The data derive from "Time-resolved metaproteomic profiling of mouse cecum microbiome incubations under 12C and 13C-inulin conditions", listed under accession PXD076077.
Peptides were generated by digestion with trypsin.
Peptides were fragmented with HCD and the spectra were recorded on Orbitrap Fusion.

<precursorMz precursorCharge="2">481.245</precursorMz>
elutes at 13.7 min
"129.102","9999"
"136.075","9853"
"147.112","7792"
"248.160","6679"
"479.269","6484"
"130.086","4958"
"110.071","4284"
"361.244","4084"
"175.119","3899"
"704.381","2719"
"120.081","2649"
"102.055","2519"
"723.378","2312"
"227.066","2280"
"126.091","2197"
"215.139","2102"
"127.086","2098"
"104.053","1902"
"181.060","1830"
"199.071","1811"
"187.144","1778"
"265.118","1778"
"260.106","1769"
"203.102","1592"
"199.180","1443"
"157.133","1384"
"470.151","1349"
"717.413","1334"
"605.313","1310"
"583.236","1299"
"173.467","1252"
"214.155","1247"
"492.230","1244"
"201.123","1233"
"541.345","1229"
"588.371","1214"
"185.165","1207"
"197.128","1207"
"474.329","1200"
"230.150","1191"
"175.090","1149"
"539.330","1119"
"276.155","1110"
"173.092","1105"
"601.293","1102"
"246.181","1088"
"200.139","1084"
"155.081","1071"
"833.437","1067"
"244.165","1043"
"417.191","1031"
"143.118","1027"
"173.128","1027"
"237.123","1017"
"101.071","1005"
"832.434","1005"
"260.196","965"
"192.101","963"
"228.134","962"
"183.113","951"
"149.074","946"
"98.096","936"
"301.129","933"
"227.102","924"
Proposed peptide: EDENIITK [0.99]
Chemical formula: C40H68N10O17 | Matched intensity: 36% | Cleavages seen: 7 of 7 | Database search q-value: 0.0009 | Observed mass: 960.475 Da | Order not fixed by the main ion series: none
Fragment matches:
a1+	102.055
y1-H2O+	129.102
y1-NH3+	130.086
y1+	147.112
b2-H2O+	227.066
y2-H2O+	230.150
y2+	248.160
y3+	361.244
b4-H2O+	470.151
y4+	474.329
b5-H2O+	583.236
y5+	588.371
y6+	717.413
y7+	832.434
y7+ isotope	833.437